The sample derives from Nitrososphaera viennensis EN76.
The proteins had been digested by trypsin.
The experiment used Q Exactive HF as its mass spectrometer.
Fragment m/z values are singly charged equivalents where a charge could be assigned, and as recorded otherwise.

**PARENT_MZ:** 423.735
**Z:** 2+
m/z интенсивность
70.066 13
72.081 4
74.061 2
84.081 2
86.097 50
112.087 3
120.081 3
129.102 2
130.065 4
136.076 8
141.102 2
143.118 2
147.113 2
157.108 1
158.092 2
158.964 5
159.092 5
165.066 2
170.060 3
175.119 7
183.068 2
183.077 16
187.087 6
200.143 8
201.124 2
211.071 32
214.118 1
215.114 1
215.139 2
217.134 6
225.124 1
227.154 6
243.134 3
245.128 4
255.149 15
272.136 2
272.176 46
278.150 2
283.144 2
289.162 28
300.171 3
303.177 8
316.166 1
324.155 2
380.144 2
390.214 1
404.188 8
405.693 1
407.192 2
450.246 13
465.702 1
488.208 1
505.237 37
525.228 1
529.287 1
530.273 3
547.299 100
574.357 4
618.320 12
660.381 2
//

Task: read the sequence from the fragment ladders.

Neutral mass 845.455 Da (precursor m/z 423.735, 2+).

y series | from C-terminus | start H2O + H+ (19.018):
y1 175.119: +156.101 = R
y ion 303.177: +128.058 = a gap consistent with Q, or A + G
y ion 450.246: +147.069 = F
y ion 547.299: +97.053 = P
y ion 660.381: +113.082 = L/I
Final y -> MH+: 186.08 = W

Reading, N- to C-terminus: WLPF[128.058]R (unresolved stretches are given as masses). L = Leu or Ile.

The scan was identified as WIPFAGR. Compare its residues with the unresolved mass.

128.058 Da is AG, whose residues add up to 128.059.
The peptide's calculated mass is 845.455 Da.

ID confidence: 99%
Assignments: y1 175.119, y3 303.177, y4 450.246, y5 547.299, y6 660.381, b2 300.171, y1-H2O 157.108, y1-NH3 158.092, y2-NH3 215.114, y5-NH3 530.273, a2 272.176, internal-PF-CO 217.134, internal-PF 245.128, internal-PFA 316.166, imm(P) 70.066, imm(L/I) 86.097, imm(R-NH3) 112.087, imm(F) 120.081, imm(W) 159.092